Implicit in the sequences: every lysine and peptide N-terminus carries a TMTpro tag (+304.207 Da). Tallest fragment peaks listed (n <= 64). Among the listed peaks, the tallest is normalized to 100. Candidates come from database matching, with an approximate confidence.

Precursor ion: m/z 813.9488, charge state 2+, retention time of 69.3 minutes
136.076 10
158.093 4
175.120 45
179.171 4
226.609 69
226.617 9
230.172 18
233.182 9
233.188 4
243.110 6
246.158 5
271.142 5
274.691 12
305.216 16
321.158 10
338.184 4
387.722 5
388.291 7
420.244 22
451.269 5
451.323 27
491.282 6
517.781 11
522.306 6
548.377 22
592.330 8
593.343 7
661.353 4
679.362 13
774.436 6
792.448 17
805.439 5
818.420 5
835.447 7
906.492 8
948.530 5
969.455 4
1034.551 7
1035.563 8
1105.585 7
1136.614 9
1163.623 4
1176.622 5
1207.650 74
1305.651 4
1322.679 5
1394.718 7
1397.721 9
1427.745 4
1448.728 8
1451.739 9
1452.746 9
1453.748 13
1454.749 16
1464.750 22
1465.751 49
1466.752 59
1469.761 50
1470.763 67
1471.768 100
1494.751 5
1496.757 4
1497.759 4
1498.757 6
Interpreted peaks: 136.08 (imm(Y)); 158.09 (y1-NH3); 175.12 (y1); 271.14 (int(QAA)); 305.22 (cleaved tag); 321.16 (y2-NH3); 338.18 (y2); 420.24 (b1); 451.27 (y3); 491.28 (b2); 522.31 (y4); 592.33 (b3); 593.34 (y5); 661.35 (b4-H2O); 679.36 (b4); 774.44 (b5-H2O); 792.45 (b5); 805.44 (parent-NH3++); 818.42 (y7-NH3); 835.45 (y7); 906.49 (b6); 948.53 (y8); 1034.55 (b7); 1035.56 (y9); 1105.59 (b8); 1136.61 (y10); 1176.62 (b9); 1207.65 (y11)
Match: DATSLNQAALYR
Confidence in the match: 0.99
Monoisotopic mass: 1625.8698 Da | Precursor error: +8.2 ppm | Cleavages seen: 11 of 11 | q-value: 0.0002 | Protein match: Peroxisomal multifunctional enzyme type 2 (Hsd17b4, P51660) | Protein's organism: Mus musculus | Stretches of unproven order: none

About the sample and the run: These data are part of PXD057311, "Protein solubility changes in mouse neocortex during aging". Organism: Mus musculus. Sample conditions: run type: fraction series; material: neocortex; fraction: basic pH fraction 64. For digestion, trypsin was used. Acquisition: HCD on Orbitrap Exploris 480.